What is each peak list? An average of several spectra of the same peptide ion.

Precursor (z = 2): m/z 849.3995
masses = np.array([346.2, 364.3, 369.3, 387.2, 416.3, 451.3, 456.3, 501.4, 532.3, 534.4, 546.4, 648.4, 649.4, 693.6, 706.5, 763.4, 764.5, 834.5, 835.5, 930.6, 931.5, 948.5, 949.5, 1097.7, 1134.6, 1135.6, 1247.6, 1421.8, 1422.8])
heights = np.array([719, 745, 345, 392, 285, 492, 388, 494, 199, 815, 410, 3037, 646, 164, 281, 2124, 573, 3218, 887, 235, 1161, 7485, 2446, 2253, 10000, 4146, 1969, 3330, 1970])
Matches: {"LYSSLWNADDWATR": "99%"}
Chemical formula: C77H108N20O24 | Monoisotopic mass: 1696.7845 Da | Intensity explained: 85% | Backbone bonds with an ion: 8 of 13 | Order not fixed by the main ion series: L1-Y2, D10-R14
Peak assignments: 346.2 is b3-H2O, 364.3 is b3, 451.3 is b4, 546.4 is b5-H2O, 648.4 is y5, 649.4 is y5 iso1, 763.4 is y6, 764.5 is y6 iso1, 834.5 is y7, 835.5 is y7 iso1, 930.6 is y8-H2O, 931.5 is y8-NH3, 948.5 is y8, 949.5 is y8 iso1, 1134.6 is y9, 1135.6 is y9 iso1, 1247.6 is y10, 1421.8 is y12

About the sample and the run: Sample organism: Zea mays. Fragmented by HCD. MS2 resolution: low (0.5 m/z tolerance).